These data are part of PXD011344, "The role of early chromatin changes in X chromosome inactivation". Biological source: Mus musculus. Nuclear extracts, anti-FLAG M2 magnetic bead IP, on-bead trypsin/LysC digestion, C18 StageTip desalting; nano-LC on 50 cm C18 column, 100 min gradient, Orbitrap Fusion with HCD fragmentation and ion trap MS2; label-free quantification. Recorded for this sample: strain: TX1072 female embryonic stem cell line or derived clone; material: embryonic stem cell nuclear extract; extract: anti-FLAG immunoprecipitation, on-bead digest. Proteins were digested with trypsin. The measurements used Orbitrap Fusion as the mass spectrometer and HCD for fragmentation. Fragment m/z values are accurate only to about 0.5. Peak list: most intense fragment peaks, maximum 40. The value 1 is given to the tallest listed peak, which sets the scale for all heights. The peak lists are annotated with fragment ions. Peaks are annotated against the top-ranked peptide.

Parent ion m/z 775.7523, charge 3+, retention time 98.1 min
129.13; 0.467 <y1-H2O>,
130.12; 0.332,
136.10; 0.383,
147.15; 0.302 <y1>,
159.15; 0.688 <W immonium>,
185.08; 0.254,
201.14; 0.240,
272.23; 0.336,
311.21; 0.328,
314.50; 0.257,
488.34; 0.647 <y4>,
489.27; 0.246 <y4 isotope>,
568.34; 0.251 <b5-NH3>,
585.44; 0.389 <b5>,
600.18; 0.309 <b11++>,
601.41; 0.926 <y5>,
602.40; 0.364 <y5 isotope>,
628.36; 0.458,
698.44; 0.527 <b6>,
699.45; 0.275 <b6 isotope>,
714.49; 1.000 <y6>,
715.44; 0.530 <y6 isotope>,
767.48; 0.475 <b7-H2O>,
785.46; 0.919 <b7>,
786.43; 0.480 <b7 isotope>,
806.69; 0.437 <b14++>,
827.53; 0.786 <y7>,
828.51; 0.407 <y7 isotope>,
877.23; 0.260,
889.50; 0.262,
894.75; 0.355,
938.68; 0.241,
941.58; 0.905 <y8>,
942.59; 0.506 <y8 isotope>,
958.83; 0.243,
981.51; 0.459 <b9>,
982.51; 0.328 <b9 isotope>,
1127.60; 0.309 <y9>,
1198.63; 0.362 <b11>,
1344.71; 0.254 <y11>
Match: KDQNVLSPVNCWNLLLNQVK
Estimated confidence: 0.99
Chemical formula: C103H169N29O30S; Precursor error: +1.7 ppm; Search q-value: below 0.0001; Protein: SLIT-ROBO Rho GTPase-activating protein 2 (Srgap2, Q91Z67); Species: Mus musculus; Observed mass: 2324.235 Da